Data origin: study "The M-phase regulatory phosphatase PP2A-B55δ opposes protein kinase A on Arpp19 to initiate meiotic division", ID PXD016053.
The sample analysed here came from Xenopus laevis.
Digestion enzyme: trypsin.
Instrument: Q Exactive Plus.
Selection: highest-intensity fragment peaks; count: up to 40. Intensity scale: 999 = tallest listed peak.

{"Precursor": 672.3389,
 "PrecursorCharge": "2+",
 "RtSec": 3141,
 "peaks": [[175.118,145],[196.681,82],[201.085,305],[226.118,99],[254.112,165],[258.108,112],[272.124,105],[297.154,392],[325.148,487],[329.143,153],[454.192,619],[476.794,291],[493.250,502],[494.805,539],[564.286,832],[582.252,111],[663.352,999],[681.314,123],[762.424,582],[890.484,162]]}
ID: (pyro)-QAAAEQVVAGFNR
Estimated probability: 99%
Other possibilities: none
Modified residues: cyclisation to pyroglutamate on the N-terminus | Matched intensity: 87% | Bonds covered: 8 of 12 | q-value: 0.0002 | From protein: Prefoldin subunit 2 (LOC108700410, A0A1L8F506) | Residues: 38-50 | Taxon: Xenopus laevis | Order not fixed by the main ion series: Q1-A3, G10-N12
Assigned peaks:
175.118 → y_1
201.085 → int. AE
226.118 → a_3
254.112 → b_3
258.108 → int. EQ
272.124 → int. AAE
297.154 → a_4
325.148 → b_4
329.143 → int. AEQ
454.192 → b_5
493.250 → y_4
564.286 → y_5
582.252 → b_6
663.352 → y_6
681.314 → b_7
762.424 → y_7
890.484 → y_8